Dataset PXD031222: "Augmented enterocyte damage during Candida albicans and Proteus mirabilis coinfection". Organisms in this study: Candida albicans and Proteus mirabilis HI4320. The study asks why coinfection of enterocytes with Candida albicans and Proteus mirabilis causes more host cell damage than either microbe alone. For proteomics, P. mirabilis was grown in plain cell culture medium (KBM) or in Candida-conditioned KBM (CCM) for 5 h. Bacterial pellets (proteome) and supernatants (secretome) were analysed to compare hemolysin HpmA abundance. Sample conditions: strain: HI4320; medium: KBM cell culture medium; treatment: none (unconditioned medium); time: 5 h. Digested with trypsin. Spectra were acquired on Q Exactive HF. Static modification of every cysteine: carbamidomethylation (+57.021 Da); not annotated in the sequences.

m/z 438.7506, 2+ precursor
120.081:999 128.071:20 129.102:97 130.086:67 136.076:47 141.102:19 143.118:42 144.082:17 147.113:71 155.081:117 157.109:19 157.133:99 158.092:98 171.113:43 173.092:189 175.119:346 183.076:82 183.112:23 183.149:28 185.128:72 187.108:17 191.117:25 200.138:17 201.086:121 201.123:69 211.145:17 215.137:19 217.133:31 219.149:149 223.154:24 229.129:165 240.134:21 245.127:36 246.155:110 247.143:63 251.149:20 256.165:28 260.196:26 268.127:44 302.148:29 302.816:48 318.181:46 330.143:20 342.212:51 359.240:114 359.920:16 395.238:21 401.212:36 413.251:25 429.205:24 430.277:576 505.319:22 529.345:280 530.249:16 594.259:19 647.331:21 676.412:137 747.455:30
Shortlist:
  EAFVAIAR (99%)
Elemental formula: C40H65N11O11
Intensity explained: 78%
Bonds covered: 7 of 7
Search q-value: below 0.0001
From protein: Plasmid-related protein (PMI3309, B4F1V0)
Precursor neutral mass: 875.487 Da
Peak annotations:
120.081 999 imm. F
128.071 20 ?
129.102 97 ?
130.086 67 ?
136.076 47 ?
141.102 19 ?
143.118 42 VA-CO internal
144.082 17 ?
147.113 71 ?
155.081 117 ?
157.109 19 y1-H2O
157.133 99 AI-CO internal
158.092 98 y1-NH3
171.113 43 VA internal
173.092 189 a2
175.119 346 y1
183.076 82 b2-H2O
183.112 23 ?
183.149 28 ?
185.128 72 AI internal
187.108 17 ?
191.117 25 ?
200.138 17 ?
201.086 121 b2
201.123 69 ?
211.145 17 ?
215.137 19 ?
217.133 31 ?
219.149 149 FV-CO internal
223.154 24 ?
229.129 165 y2-NH3
240.134 21 ?
245.127 36 ?
246.155 110 y2
247.143 63 FV internal
251.149 20 ?
256.165 28 AIA internal
260.196 26 ?
268.127 44 ?
302.148 29 ?
302.816 48 ?
318.181 46 AFV internal
330.143 20 b3-H2O
342.212 51 y3-NH3
359.240 114 y3
359.920 16 ?
395.238 21 ?
401.212 36 ?
413.251 25 y4-NH3
429.205 24 ?
430.277 576 y4
505.319 22 ?
529.345 280 y5
530.249 16 ?
594.259 19 ?
647.331 21 ?
676.412 137 y6
747.455 30 y7